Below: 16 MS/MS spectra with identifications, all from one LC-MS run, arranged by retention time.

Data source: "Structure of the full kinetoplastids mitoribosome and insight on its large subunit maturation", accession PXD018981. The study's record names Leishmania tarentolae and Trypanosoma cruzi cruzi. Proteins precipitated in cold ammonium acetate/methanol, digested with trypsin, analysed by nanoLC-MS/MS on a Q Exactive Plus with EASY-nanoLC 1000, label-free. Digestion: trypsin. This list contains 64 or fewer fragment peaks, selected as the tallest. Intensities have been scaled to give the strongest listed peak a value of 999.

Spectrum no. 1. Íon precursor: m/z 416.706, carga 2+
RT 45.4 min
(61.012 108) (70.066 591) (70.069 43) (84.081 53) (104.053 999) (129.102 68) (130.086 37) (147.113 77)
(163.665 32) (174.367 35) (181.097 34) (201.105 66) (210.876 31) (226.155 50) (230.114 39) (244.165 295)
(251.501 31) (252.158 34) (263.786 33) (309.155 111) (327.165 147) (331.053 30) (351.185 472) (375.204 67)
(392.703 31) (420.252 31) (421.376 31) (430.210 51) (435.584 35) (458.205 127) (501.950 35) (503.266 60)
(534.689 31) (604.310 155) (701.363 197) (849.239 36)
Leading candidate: MPTQMPK [0.99]
Annotated peaks:
(61.012 108)[?] (70.066 591)[immonium P] (70.069 43)[?] (84.081 53)[immonium K-17] (104.053 999)[immonium M] (129.102 68)[y1-18] (130.086 37)[y1-17] (147.113 77)[y1]
(163.665 32)[?] (174.367 35)[?] (181.097 34)[?] (201.105 66)[a2] (210.876 31)[?] (226.155 50)[y2-18] (230.114 39)[int TQ] (244.165 295)[y2]
(251.501 31)[?] (252.158 34)[?] (263.786 33)[?] (309.155 111)[int PTQ-18] (327.165 147)[int PTQ] (331.053 30)[?] (351.185 472)[y6^2] (375.204 67)[y3]
(392.703 31)[?] (420.252 31)[?] (421.376 31)[?] (430.210 51)[a4] (435.584 35)[?] (458.205 127)[b4] (501.950 35)[?] (503.266 60)[y4]
(534.689 31)[?] (604.310 155)[y5] (701.363 197)[y6] (849.239 36)[?]

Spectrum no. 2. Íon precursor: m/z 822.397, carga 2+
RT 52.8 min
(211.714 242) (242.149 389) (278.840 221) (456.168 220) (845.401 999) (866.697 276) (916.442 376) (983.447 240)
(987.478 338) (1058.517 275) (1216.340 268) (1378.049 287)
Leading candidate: LQTGADAAAPTEDAGGAK [0.90]
Annotated peaks:
(211.714 242)[?] (242.149 389)[b2] (278.840 221)[?] (456.168 220)[?] (845.401 999)[y9] (866.697 276)[?] (916.442 376)[y10] (983.447 240)[?]
(987.478 338)[y11] (1058.517 275)[y12] (1216.340 268)[?] (1378.049 287)[?]

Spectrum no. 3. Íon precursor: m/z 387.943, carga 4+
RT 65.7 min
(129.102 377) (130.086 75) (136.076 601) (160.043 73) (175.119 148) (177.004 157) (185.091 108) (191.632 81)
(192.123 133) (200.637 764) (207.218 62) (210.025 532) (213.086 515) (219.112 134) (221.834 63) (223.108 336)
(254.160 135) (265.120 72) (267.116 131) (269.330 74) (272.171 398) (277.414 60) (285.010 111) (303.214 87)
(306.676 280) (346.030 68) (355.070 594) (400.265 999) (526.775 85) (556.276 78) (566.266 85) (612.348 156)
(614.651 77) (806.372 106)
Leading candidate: SYKYTYMPDPRK [0.90]
Annotated peaks:
(129.102 377)[y1-18] (130.086 75)[y1-17] (136.076 601)[immonium Y] (160.043 73)[?] (175.119 148)[?] (177.004 157)[?] (185.091 108)[int PD-28] (191.632 81)[?]
(192.123 133)[y3-17^2] (200.637 764)[y3^2] (207.218 62)[?] (210.025 532)[?] (213.086 515)[int PD] (219.112 134)[?] (221.834 63)[?] (223.108 336)[a2]
(254.160 135)[int PR] (265.120 72)[int YT] (267.116 131)[?] (269.330 74)[?] (272.171 398)[?] (277.414 60)[?] (285.010 111)[?] (303.214 87)[y2]
(306.676 280)[y5^2] (346.030 68)[?] (355.070 594)[?] (400.265 999)[y3] (526.775 85)[?] (556.276 78)[int YKYT] (566.266 85)[?] (612.348 156)[y5]
(614.651 77)[?] (806.372 106)[b6]

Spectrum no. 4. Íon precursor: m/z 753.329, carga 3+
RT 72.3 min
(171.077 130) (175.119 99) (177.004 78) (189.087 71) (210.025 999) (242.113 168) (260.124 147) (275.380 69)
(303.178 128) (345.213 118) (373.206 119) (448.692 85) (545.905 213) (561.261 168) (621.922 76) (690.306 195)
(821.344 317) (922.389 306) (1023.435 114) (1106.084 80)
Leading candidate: TSAIEADATSGSGSTTMEEEQR [0.90]
Annotated peaks:
(171.077 130)[b2-18] (175.119 99)[y1] (177.004 78)[?] (189.087 71)[b2] (210.025 999)[?] (242.113 168)[b3-18] (260.124 147)[b3] (275.380 69)[?]
(303.178 128)[y2] (345.213 118)[a4] (373.206 119)[b4] (448.692 85)[?] (545.905 213)[?] (561.261 168)[y4] (621.922 76)[?] (690.306 195)[y5]
(821.344 317)[y6] (922.389 306)[y7] (1023.435 114)[y8] (1106.084 80)[?]

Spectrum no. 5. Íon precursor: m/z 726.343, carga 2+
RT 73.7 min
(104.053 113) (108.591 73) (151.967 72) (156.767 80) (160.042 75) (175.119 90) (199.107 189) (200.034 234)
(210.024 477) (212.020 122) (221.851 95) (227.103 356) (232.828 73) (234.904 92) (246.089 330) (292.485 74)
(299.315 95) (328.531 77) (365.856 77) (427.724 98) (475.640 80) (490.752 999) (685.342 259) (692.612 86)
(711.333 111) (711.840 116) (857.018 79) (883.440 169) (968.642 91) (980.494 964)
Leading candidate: MNPEPPTPGMPQR [0.90]
Annotated peaks:
(104.053 113)[immonium M] (108.591 73)[?] (151.967 72)[?] (156.767 80)[?] (160.042 75)[?] (175.119 90)[y1] (199.107 189)[int PT] (200.034 234)[?]
(210.024 477)[?] (212.020 122)[?] (221.851 95)[?] (227.103 356)[int PE] (232.828 73)[?] (234.904 92)[?] (246.089 330)[b2] (292.485 74)[?]
(299.315 95)[?] (328.531 77)[?] (365.856 77)[?] (427.724 98)[?] (475.640 80)[?] (490.752 999)[y9^2] (685.342 259)[y6] (692.612 86)[?]
(711.333 111)[?] (711.840 116)[?] (857.018 79)[?] (883.440 169)[y8] (968.642 91)[?] (980.494 964)[y9]

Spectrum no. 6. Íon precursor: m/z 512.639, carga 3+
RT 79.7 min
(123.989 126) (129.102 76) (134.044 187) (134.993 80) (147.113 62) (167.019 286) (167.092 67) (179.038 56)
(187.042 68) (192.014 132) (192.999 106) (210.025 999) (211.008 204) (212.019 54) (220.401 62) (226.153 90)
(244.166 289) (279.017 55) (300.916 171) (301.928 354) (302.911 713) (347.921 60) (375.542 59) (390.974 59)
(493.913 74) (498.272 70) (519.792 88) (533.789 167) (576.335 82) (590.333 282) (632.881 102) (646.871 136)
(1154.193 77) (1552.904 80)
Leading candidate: RRAEQGLPSALLPK [0.90]
Annotated peaks:
(123.989 126)[?] (129.102 76)[y1-18] (134.044 187)[?] (134.993 80)[?] (147.113 62)[y1] (167.019 286)[?] (167.092 67)[?] (179.038 56)[?]
(187.042 68)[?] (192.014 132)[?] (192.999 106)[?] (210.025 999)[?] (211.008 204)[?] (212.019 54)[?] (220.401 62)[?] (226.153 90)[y2-18]
(244.166 289)[y2] (279.017 55)[?] (300.916 171)[?] (301.928 354)[?] (302.911 713)[?] (347.921 60)[?] (375.542 59)[?] (390.974 59)[?]
(493.913 74)[?] (498.272 70)[b9^2] (519.792 88)[?] (533.789 167)[b10^2] (576.335 82)[?] (590.333 282)[b11^2] (632.881 102)[?] (646.871 136)[b12^2]
(1154.193 77)[?] (1552.904 80)[?]

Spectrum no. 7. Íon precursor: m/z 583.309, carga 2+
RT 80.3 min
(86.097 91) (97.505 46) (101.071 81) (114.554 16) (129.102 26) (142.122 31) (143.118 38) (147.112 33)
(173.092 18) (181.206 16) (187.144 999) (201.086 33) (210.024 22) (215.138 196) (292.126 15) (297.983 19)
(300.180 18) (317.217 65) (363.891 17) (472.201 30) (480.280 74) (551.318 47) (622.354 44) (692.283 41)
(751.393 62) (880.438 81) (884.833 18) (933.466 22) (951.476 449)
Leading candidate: TIAEEAAYGIK [0.99]
Annotated peaks:
(86.097 91)[immonium L/I] (97.505 46)[?] (101.071 81)[?] (114.554 16)[?] (129.102 26)[y1-18] (142.122 31)[?] (143.118 38)[?] (147.112 33)[y1]
(173.092 18)[int AE-28] (181.206 16)[?] (187.144 999)[a2] (201.086 33)[int AE] (210.024 22)[?] (215.138 196)[b2] (292.126 15)[int AYG] (297.983 19)[?]
(300.180 18)[?] (317.217 65)[y3] (363.891 17)[?] (472.201 30)[?] (480.280 74)[y4] (551.318 47)[y5] (622.354 44)[y6] (692.283 41)[?]
(751.393 62)[y7] (880.438 81)[y8] (884.833 18)[?] (933.466 22)[y9-18] (951.476 449)[y9]

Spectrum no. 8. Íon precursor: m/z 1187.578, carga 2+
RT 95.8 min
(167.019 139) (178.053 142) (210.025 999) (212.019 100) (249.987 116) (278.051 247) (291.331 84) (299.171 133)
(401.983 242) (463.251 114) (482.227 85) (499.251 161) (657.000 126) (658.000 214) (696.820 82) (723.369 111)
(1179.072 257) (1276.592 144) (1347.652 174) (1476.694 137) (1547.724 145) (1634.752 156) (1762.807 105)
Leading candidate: NAIEALQSAEATSHAASSATSGTAK [0.90]
Annotated peaks:
(167.019 139)[?] (178.053 142)[?] (210.025 999)[?] (212.019 100)[?] (249.987 116)[?] (278.051 247)[?] (291.331 84)[?] (299.171 133)[b3]
(401.983 242)[?] (463.251 114)[y5] (482.227 85)[b5-17] (499.251 161)[b5] (657.000 126)[?] (658.000 214)[?] (696.820 82)[?] (723.369 111)[b7-17]
(1179.072 257)[prec-17^2] (1276.592 144)[y14] (1347.652 174)[y15] (1476.694 137)[y16] (1547.724 145)[y17] (1634.752 156)[y18] (1762.807 105)[y19]

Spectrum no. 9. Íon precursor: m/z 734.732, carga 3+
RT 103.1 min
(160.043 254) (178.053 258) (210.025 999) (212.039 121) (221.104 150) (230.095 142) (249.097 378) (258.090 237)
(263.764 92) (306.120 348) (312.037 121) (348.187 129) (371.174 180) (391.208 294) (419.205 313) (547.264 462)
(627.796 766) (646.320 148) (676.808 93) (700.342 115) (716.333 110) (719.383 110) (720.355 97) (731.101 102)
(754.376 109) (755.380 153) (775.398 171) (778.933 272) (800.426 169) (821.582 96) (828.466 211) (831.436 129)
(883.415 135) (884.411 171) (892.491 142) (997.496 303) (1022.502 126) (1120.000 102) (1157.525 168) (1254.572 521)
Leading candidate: [Gln->pyro-Glu]-QHGIQVGPVRAPATGFIAANSK [0.90]
Annotated peaks:
(160.043 254)[?] (178.053 258)[?] (210.025 999)[?] (212.039 121)[?] (221.104 150)[a2] (230.095 142)[?] (249.097 378)[b2] (258.090 237)[?]
(263.764 92)[?] (306.120 348)[b3] (312.037 121)[?] (348.187 129)[y3] (371.174 180)[?] (391.208 294)[a4] (419.205 313)[b4] (547.264 462)[b5]
(627.796 766)[?] (646.320 148)[?] (676.808 93)[?] (700.342 115)[?] (716.333 110)[?] (719.383 110)[?] (720.355 97)[?] (731.101 102)[?]
(754.376 109)[?] (755.380 153)[?] (775.398 171)[?] (778.933 272)[y16^2] (800.426 169)[b16^2] (821.582 96)[?] (828.466 211)[y17^2] (831.436 129)[?]
(883.415 135)[?] (884.411 171)[?] (892.491 142)[b18^2] (997.496 303)[?] (1022.502 126)[?] (1120.000 102)[?] (1157.525 168)[?] (1254.572 521)[?]

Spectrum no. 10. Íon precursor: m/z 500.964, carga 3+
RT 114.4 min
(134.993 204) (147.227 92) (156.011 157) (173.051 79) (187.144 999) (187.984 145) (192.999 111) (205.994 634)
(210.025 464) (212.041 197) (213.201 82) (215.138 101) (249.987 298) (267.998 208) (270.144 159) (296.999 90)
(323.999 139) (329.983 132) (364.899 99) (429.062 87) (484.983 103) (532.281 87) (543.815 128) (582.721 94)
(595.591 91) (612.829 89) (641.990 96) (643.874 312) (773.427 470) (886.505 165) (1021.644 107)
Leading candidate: TLLSSLIGGKDAAVR [0.90]
Annotated peaks:
(134.993 204)[?] (147.227 92)[?] (156.011 157)[?] (173.051 79)[?] (187.144 999)[a2] (187.984 145)[?] (192.999 111)[?] (205.994 634)[?]
(210.025 464)[?] (212.041 197)[?] (213.201 82)[?] (215.138 101)[b2] (249.987 298)[?] (267.998 208)[?] (270.144 159)[?] (296.999 90)[?]
(323.999 139)[?] (329.983 132)[?] (364.899 99)[?] (429.062 87)[?] (484.983 103)[?] (532.281 87)[?] (543.815 128)[y11^2] (582.721 94)[?]
(595.591 91)[?] (612.829 89)[?] (641.990 96)[?] (643.874 312)[y13^2] (773.427 470)[y8] (886.505 165)[y9] (1021.644 107)[?]

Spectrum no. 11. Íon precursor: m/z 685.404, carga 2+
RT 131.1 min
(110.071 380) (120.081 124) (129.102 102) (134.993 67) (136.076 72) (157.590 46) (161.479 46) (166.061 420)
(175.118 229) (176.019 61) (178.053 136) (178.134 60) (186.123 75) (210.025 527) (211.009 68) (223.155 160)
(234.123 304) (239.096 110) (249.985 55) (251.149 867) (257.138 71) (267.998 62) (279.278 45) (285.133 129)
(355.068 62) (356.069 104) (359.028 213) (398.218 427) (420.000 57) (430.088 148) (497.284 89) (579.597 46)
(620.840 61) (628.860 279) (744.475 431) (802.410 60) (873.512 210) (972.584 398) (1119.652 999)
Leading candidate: IHFVEPLFVLR [0.99]
Annotated peaks:
(110.071 380)[immonium H] (120.081 124)[immonium F] (129.102 102)[?] (134.993 67)[?] (136.076 72)[?] (157.590 46)[?] (161.479 46)[?] (166.061 420)[?]
(175.118 229)[y1] (176.019 61)[?] (178.053 136)[?] (178.134 60)[?] (186.123 75)[?] (210.025 527)[?] (211.009 68)[?] (223.155 160)[a2]
(234.123 304)[?] (239.096 110)[?] (249.985 55)[?] (251.149 867)[b2] (257.138 71)[int HF-28] (267.998 62)[?] (279.278 45)[?] (285.133 129)[int HF]
(355.068 62)[?] (356.069 104)[?] (359.028 213)[?] (398.218 427)[b3] (420.000 57)[?] (430.088 148)[?] (497.284 89)[b4] (579.597 46)[?]
(620.840 61)[?] (628.860 279)[y10^2] (744.475 431)[y6] (802.410 60)[?] (873.512 210)[y7] (972.584 398)[y8] (1119.652 999)[y9]

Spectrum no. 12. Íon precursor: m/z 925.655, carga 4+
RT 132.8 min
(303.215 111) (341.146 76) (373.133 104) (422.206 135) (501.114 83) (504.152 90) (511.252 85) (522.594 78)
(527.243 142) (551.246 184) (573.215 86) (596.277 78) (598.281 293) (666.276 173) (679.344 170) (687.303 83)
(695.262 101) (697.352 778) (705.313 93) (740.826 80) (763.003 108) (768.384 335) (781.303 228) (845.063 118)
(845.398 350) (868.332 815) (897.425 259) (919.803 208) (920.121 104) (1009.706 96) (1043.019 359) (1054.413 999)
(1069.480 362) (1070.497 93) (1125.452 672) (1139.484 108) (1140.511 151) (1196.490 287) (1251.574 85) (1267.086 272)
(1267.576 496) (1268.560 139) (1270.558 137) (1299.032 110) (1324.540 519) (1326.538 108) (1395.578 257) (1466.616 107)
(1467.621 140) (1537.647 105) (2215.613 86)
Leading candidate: SPPSSAAVAEGDAEGTAETTGFEAAAGAAAWSDDEGSMK [0.99]
Annotated peaks:
(303.215 111)[?] (341.146 76)[?] (373.133 104)[int AEGD] (422.206 135)[y4] (501.114 83)[?] (504.152 90)[?] (511.252 85)[int PPSSAA] (522.594 78)[?]
(527.243 142)[b6] (551.246 184)[y5] (573.215 86)[?] (596.277 78)[?] (598.281 293)[b7] (666.276 173)[y6] (679.344 170)[b8-18] (687.303 83)[?]
(695.262 101)[?] (697.352 778)[b8] (705.313 93)[?] (740.826 80)[?] (763.003 108)[?] (768.384 335)[b9] (781.303 228)[y7] (845.063 118)[?]
(845.398 350)[?] (868.332 815)[y8] (897.425 259)[b10] (919.803 208)[?] (920.121 104)[?] (1009.706 96)[?] (1043.019 359)[?] (1054.413 999)[y9]
(1069.480 362)[b12] (1070.497 93)[?] (1125.452 672)[y10] (1139.484 108)[?] (1140.511 151)[b13] (1196.490 287)[y11] (1251.574 85)[?] (1267.086 272)[?]
(1267.576 496)[?] (1268.560 139)[?] (1270.558 137)[?] (1299.032 110)[?] (1324.540 519)[y13] (1326.538 108)[?] (1395.578 257)[y14] (1466.616 107)[y15]
(1467.621 140)[y15+i] (1537.647 105)[y16] (2215.613 86)[?]

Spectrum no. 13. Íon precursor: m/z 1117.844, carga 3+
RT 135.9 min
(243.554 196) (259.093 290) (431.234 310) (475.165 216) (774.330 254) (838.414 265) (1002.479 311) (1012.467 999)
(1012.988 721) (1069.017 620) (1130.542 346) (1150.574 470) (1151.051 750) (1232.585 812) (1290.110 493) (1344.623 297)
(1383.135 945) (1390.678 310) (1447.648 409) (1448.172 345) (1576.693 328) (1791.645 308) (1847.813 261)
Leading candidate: LSEEEWDYYLGQYSAQMKQEEEAIQQR [0.90]
Annotated peaks:
(243.554 196)[?] (259.093 290)[?] (431.234 310)[y3] (475.165 216)[int SEEE] (774.330 254)[b6] (838.414 265)[y14^2] (1002.479 311)[y8] (1012.467 999)[y17^2]
(1012.988 721)[?] (1069.017 620)[y18^2] (1130.542 346)[y9] (1150.574 470)[?] (1151.051 750)[?] (1232.585 812)[?] (1290.110 493)[?] (1344.623 297)[?]
(1383.135 945)[?] (1390.678 310)[?] (1447.648 409)[?] (1448.172 345)[?] (1576.693 328)[?] (1791.645 308)[?] (1847.813 261)[?]

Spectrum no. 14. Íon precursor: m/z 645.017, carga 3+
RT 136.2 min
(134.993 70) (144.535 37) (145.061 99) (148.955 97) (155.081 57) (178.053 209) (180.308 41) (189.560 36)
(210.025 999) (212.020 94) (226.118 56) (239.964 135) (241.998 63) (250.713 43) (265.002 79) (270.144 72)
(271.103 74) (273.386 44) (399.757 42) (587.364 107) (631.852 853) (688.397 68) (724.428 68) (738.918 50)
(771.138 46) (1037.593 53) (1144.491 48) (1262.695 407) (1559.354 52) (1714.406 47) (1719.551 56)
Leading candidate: SGSGPATIPQEALHWLLR [0.90]
Annotated peaks:
(134.993 70)[?] (144.535 37)[?] (145.061 99)[b2] (148.955 97)[?] (155.081 57)[int GP] (178.053 209)[?] (180.308 41)[?] (189.560 36)[?]
(210.025 999)[?] (212.020 94)[?] (226.118 56)[int PQ] (239.964 135)[?] (241.998 63)[?] (250.713 43)[?] (265.002 79)[?] (270.144 72)[int PAT]
(271.103 74)[b4-18] (273.386 44)[?] (399.757 42)[?] (587.364 107)[y4] (631.852 853)[y10^2] (688.397 68)[y11^2] (724.428 68)[y5] (738.918 50)[y12^2]
(771.138 46)[?] (1037.593 53)[y8] (1144.491 48)[?] (1262.695 407)[y10] (1559.354 52)[?] (1714.406 47)[?] (1719.551 56)[?]

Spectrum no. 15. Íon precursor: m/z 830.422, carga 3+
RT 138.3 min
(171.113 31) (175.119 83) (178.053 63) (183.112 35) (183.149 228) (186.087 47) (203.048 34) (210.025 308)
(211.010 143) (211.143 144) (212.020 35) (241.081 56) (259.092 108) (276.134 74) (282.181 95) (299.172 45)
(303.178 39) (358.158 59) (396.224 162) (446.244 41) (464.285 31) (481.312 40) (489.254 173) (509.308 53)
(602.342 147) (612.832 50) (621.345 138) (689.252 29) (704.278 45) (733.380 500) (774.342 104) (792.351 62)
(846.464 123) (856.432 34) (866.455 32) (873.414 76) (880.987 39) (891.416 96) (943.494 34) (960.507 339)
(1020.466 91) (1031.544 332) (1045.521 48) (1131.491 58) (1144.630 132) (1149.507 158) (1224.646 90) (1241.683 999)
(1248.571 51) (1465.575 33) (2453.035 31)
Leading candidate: VAFQSDGSVEEVPLANIMIWQR [0.98]
Annotated peaks:
(171.113 31)[b2] (175.119 83)[y1] (178.053 63)[?] (183.112 35)[?] (183.149 228)[int PL-28] (186.087 47)[int AN] (203.048 34)[?] (210.025 308)[?]
(211.010 143)[?] (211.143 144)[int PL] (212.020 35)[?] (241.081 56)[int EE-18] (259.092 108)[int EE] (276.134 74)[int FQ] (282.181 95)[int PLA] (299.172 45)[int LAN]
(303.178 39)[y2] (358.158 59)[int VEE] (396.224 162)[int PLAN] (446.244 41)[b4] (464.285 31)[?] (481.312 40)[?] (489.254 173)[y3] (509.308 53)[int PLANI]
(602.342 147)[y4] (612.832 50)[y10-17^2] (621.345 138)[y10^2] (689.252 29)[?] (704.278 45)[?] (733.380 500)[y5] (774.342 104)[b8-18] (792.351 62)[b8]
(846.464 123)[y6] (856.432 34)[?] (866.455 32)[?] (873.414 76)[b9-18] (880.987 39)[?] (891.416 96)[b9] (943.494 34)[?] (960.507 339)[y7]
(1020.466 91)[b10] (1031.544 332)[y8] (1045.521 48)[?] (1131.491 58)[b11-18] (1144.630 132)[y9] (1149.507 158)[b11] (1224.646 90)[y10-17] (1241.683 999)[y10]
(1248.571 51)[b12] (1465.575 33)[?] (2453.035 31)[?]

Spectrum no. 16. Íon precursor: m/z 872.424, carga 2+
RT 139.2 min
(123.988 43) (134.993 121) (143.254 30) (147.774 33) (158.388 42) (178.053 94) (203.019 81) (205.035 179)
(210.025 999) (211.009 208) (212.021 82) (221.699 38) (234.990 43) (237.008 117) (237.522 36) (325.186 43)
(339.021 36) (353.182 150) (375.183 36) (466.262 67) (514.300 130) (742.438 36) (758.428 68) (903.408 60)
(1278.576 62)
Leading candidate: [Gln->pyro-Glu]-QQLIFDLC[Carbamidomethyl]NDPELR [0.90]
Annotated peaks:
(123.988 43)[?] (134.993 121)[?] (143.254 30)[?] (147.774 33)[?] (158.388 42)[?] (178.053 94)[?] (203.019 81)[?] (205.035 179)[?]
(210.025 999)[?] (211.009 208)[?] (212.021 82)[?] (221.699 38)[?] (234.990 43)[?] (237.008 117)[?] (237.522 36)[?] (325.186 43)[a3]
(339.021 36)[?] (353.182 150)[b3] (375.183 36)[?] (466.262 67)[b4] (514.300 130)[y4] (742.438 36)[?] (758.428 68)[?] (903.408 60)[y7]
(1278.576 62)[y10]